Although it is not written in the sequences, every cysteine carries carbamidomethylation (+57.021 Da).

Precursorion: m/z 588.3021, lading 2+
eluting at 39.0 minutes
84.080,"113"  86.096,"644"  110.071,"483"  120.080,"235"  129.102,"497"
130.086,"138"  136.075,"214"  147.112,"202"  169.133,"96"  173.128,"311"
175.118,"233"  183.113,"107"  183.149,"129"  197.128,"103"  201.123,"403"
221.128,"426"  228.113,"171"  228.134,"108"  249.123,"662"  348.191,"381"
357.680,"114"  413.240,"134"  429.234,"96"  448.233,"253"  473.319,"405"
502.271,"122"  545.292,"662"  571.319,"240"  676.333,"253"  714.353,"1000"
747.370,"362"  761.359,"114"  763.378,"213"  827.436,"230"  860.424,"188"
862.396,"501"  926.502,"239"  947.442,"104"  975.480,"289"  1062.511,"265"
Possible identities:
* LSLDAMPDSVK [very strong, 99%]
Molecular formula: C50H86N12O18S; Precursor mass error: -0.6 ppm; Matched intensity: 42%; Bond coverage: 7 of 10; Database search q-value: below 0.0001; Taxon: Prevotella intermedia
Interpreted peaks: 147.112 -> y1, 545.292 -> y5, 676.333 -> y6, 747.370 -> y7, 862.396 -> y8, 975.480 -> y9, 1062.511 -> y10, 201.123 -> b2, 429.234 -> b4, 129.102 -> y1-H2O, 130.086 -> y1-NH3, 183.113 -> b2-H2O, 173.128 -> a2, 84.080 -> immonium K-NH3, 86.096 -> immonium L/I
Probably co-isolated: TFVIPDNVGGR, charge 2, m/z 587.81; its peaks: 175.118 -> y1, 249.123 -> b2, 348.191 -> b3, 502.271 -> y5, 714.353 -> y7, 827.436 -> y8, 926.502 -> y9

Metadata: The sample was sourced from Prevotella intermedia ATCC 25611 = DSM 20706. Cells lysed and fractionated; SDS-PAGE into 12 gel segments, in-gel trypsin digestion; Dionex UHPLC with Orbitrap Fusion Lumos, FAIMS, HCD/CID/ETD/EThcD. Experimental condition: strain: ATCC 25611. Proteins were subjected to digestion with trypsin. Analysis was carried out on Orbitrap Fusion Lumos.